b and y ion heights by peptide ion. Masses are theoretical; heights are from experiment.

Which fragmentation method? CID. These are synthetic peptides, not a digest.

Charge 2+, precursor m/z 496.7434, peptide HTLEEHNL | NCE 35
754.373, int 719 "y6+"
747.342, int 190 "b6+"
641.289, int 200 "y5+"
610.283, int 50 "b5+"
512.246, int 70 "y4+"
481.241, int 100 "b4+"
431.196, int 999 "b7++"
383.204, int 70 "y3+"
374.175, int 120 "b6++"
352.198, int 200 "b3+"
246.145, int 90 "y2+"
239.114, int 490 "b2+"

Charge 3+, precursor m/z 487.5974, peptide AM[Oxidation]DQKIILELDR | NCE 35
1058.555, int 10 "b9+"
929.512, int 40 "b8+"
871.525, int 10 "y7+"
816.428, int 320 "b7+"
758.441, int 140 "y6+"
703.344, int 500 "b6+"
695.374, int 40 "y11++"
645.357, int 999 "y5+"
643.837, int 30 "b11++"
621.856, int 430 "y10++"
590.260, int 100 "b5+"
586.323, int 90 "b10++"
564.343, int 120 "y9++"
532.273, int 799 "y4+"
529.781, int 280 "b9++"
500.314, int 20 "y8++"
465.260, int 330 "b8++"
462.165, int 80 "b4+"
436.266, int 30 "y7++"
408.718, int 500 "b7++"
403.230, int 440 "y3+"
379.724, int 100 "y6++"
352.176, int 150 "b6++"
334.107, int 40 "b3+"
323.182, int 280 "y5++"
295.634, int 10 "b5++"
290.146, int 110 "y2+"
266.640, int 20 "y4++"
219.080, int 40 "b2+"
202.119, int 50 "y3++"
175.119, int 60 "y1+"

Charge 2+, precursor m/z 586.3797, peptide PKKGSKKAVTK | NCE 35
1074.699, int 10 "y10+"
1025.647, int 190 "b10+"
946.604, int 989 "y9+"
924.599, int 380 "b9+"
825.531, int 70 "b8+"
818.509, int 819 "y8+"
761.488, int 190 "y7+"
754.493, int 200 "b7+"
674.456, int 250 "y6+"
626.398, int 180 "b6+"
546.361, int 410 "y5+"
537.853, int 839 "y10++"
513.327, int 999 "b10++"
498.303, int 110 "b5+"
473.806, int 799 "y9++"
462.803, int 370 "b9++"
418.266, int 200 "y4+"
411.271, int 20 "b4+"
409.758, int 60 "y8++"
354.250, int 90 "b3+"
347.229, int 50 "y3+"
273.684, int 20 "y5++"
248.160, int 110 "y2+"
226.155, int 539 "b2+"

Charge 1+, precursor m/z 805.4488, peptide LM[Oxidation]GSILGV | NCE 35
692.365, int 95 "y7+"
688.370, int 999 "b7+"
631.348, int 972 "b6+"
545.329, int 162 "y6+"
518.264, int 648 "b5+"
488.308, int 67 "y5+"
405.180, int 122 "b4+"
401.276, int 40 "y4+"
318.148, int 122 "b3+"
288.192, int 40 "y3+"
261.127, int 40 "b2+"

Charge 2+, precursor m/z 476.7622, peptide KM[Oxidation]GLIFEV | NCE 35
835.438, int 649 "b7+"
706.396, int 370 "b6+"
677.387, int 10 "y6+"
559.327, int 470 "b5+"
507.281, int 50 "y4+"
446.243, int 110 "b4+"
418.223, int 999 "b7++"
394.197, int 230 "y3+"
353.701, int 40 "b6++"
276.138, int 20 "b2+"
247.129, int 80 "y2+"

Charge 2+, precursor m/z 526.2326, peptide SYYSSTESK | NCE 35
801.362, int 999 "y7+"
638.299, int 290 "y6+"
588.230, int 10 "b5+"
551.267, int 70 "y5+"
501.198, int 80 "b4+"
482.717, int 40 "y8++"
464.235, int 30 "y4+"
414.166, int 110 "b3+"
401.185, int 50 "y7++"
363.187, int 10 "y3+"
251.103, int 250 "b2+"
234.145, int 20 "y2+"

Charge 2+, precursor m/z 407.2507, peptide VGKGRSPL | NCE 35
714.426, int 100 "y7+"
657.404, int 70 "y6+"
585.347, int 40 "b6+"
529.309, int 529 "y5+"
498.315, int 80 "b5+"
472.288, int 30 "y4+"
357.716, int 999 "y7++"
342.214, int 110 "b4+"
329.206, int 649 "y6++"
316.187, int 40 "y3+"
285.192, int 40 "b3+"
229.155, int 70 "y2+"
157.097, int 20 "b2+"

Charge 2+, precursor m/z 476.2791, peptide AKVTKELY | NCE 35
770.477, int 250 "b7+"
752.419, int 999 "y6+"
657.393, int 75 "b6+"
653.350, int 425 "y5+"
552.303, int 75 "y4+"
528.350, int 50 "b5+"
440.761, int 150 "y7++"
424.208, int 75 "y3+"
400.255, int 75 "b4+"
385.742, int 200 "b7++"
376.713, int 50 "y6++"
299.208, int 125 "b3+"
295.165, int 75 "y2+"
200.631, int 75 "b4++"
200.139, int 300 "b2+"
182.081, int 175 "y1+"

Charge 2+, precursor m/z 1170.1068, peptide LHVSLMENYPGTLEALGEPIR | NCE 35
1989.995, int 40 "y18+"
1954.958, int 70 "b18+"
1789.879, int 60 "y16+"
1768.894, int 40 "b16+"
1658.838, int 80 "y15+"
1655.810, int 20 "b15+"
1584.773, int 20 "b14+"
1529.796, int 110 "y14+"
1455.730, int 20 "b13+"
1415.753, int 490 "y13+"
1342.646, int 20 "b12+"
1252.690, int 999 "y12+"
1155.637, int 80 "y11+"
1113.565, int 70 "y20++"
1098.615, int 30 "y10+"
1087.524, int 340 "b9+"
1083.051, int 10 "b20++"
1045.035, int 30 "y19++"
997.568, int 100 "y9+"
995.501, int 10 "y18++"
924.461, int 100 "b8+"
884.484, int 110 "y8+"
829.923, int 50 "y15++"
810.418, int 100 "b7+"
792.890, int 20 "b14++"
765.402, int 10 "y14++"
755.441, int 140 "y7+"
708.380, int 20 "y13++"
684.404, int 50 "y6+"
681.375, int 70 "b6+"
571.320, int 110 "y5+"
550.335, int 50 "b5+"
514.298, int 20 "y4+"
437.251, int 10 "b4+"
385.256, int 50 "y3+"

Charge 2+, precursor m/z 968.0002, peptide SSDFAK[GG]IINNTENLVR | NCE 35
1760.881, int 150 "b15+"
1661.813, int 50 "b14+"
1645.902, int 10 "y13+"
1548.729, int 40 "b13+"
1498.834, int 50 "y12+"
1434.686, int 70 "b12+"
1427.797, int 120 "y11+"
1305.643, int 50 "b11+"
1204.596, int 80 "b10+"
1185.659, int 739 "y10+"
1090.553, int 150 "b9+"
1072.575, int 999 "y9+"
976.510, int 130 "b8+"
959.490, int 679 "y8+"
924.484, int 180 "y15++"
880.968, int 90 "y14++"
863.426, int 509 "b7+"
845.448, int 400 "y7+"
831.410, int 20 "b14++"
823.455, int 370 "y13++"
750.342, int 480 "b6+"
749.920, int 100 "y12++"
731.405, int 290 "y6+"
717.847, int 30 "b12++"
714.402, int 180 "y11++"
653.325, int 20 "b11++"
630.357, int 110 "y5+"
602.801, int 10 "b10++"
545.780, int 10 "b9++"
508.204, int 110 "b5+"
501.314, int 170 "y4+"
488.759, int 20 "b8++"
480.249, int 40 "y8++"
437.167, int 30 "b4+"
387.271, int 50 "y3+"
274.187, int 20 "y2+"